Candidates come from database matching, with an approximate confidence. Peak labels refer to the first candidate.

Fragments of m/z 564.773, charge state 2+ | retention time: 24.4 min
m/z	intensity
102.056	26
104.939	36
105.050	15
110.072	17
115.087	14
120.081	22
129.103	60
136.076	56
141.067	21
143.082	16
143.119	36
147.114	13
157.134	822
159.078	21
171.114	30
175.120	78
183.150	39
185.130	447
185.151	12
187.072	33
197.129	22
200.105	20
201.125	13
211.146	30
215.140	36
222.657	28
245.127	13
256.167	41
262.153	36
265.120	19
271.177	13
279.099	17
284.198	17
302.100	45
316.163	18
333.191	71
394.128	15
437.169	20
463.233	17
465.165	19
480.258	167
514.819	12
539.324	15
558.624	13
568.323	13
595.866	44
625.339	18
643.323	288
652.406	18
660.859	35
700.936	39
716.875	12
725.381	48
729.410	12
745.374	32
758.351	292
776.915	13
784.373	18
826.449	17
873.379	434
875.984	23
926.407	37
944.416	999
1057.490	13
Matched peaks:
175.120 → y1
262.153 → y2
333.191 → y3
480.258 → y4
643.323 → y5
758.351 → y6
873.379 → y7
944.416 → y8
185.130 → b2
256.167 → b3
245.127 → y2-NH3
316.163 → y3-NH3
463.233 → y4-NH3
926.407 → y8-H2O
157.134 → a2
141.067 → internal-AS-H2O
159.078 → internal-AS
187.072 → internal-AD
279.099 → internal-DY
302.100 → internal-ADD
394.128 → internal-DDY
465.165 → internal-ADDY
120.081 → Imm-F
136.076 → Imm-Y
Peptide matches:
1. ALADDYFASR, probability 0.99
Mods: none
Theoretical neutral mass: 1127.5247 Da
From protein: Citrate synthase (gltA, A0A4P6HN22)
Residues whose order the peaks leave open: A1-L2

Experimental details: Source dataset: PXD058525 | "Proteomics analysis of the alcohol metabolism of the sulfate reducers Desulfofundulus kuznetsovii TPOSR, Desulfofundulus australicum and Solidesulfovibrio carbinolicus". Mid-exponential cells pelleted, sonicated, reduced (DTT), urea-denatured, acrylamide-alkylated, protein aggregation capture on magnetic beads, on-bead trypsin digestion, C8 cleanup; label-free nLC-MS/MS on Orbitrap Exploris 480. The sample: material: cells; genotype: wild type; treatment: electron donor: ethanol; dose: 20 mM; medium: sulfate basal medium with cobalt and vitamin B12; time: mid-exponential phase. Peptides were generated by digestion with trypsin. How were the spectra acquired? On Orbitrap Exploris 480, using HCD.